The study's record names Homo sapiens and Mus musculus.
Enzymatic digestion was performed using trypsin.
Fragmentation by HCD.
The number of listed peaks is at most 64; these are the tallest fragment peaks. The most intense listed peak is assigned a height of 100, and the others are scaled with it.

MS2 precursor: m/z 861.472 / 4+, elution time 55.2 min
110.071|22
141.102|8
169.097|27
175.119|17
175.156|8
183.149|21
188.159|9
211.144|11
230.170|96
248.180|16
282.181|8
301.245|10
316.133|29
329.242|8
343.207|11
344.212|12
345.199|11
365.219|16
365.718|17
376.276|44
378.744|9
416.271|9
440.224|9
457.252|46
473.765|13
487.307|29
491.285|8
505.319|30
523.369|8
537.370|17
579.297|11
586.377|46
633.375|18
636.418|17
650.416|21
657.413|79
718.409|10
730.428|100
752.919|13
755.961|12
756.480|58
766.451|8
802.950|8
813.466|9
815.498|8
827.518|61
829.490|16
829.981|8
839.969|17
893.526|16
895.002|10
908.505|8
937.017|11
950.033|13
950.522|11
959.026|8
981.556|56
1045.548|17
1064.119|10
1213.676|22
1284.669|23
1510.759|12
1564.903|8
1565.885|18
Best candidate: [TMT6plex]-VSAVAVAPTSVHSSVGHTPIATVPAM[Oxidation]PQEK[TMT6plex]
Estimated probability: 99%
Mods: a TMT 6/10/11-plex tag on the N-terminus, oxidation on M26 and a TMT 6/10/11-plex tag on K30
Matched intensity: 65%
Organism: Mus musculus
Observed mass: 3441.859 Da
Stretches of unproven order: P8-S13, S14-G16, P19-V23, P24-M26
Peak assignments: 110.071 (immonium H) | 141.102 (internal-AP-CO) | 169.097 (internal-AP) | 183.149 (internal-PI-CO) | 211.144 (internal-PI) | 230.170 (tag ion) | 282.181 (internal-PIA) | 301.245 (a1) | 316.133 (internal-PAM[Oxidation]) | 329.242 (b1) | 365.718 (y4++) | 376.276 (y1) | 416.271 (b2) | 487.307 (b3) | 505.319 (y2) | 586.377 (b4) | 633.375 (y3) | 657.413 (b5) | 718.409 (b13++) | 730.428 (y4) | 752.919 (b14-H2O++) | 756.480 (b6) | 813.466 (y5-CH4SO) | 827.518 (b7) | 839.969 (b16++) | 908.505 (b17++) | 959.026 (b18++) | 981.556 (y7-CH4SO) | 1045.548 (y7)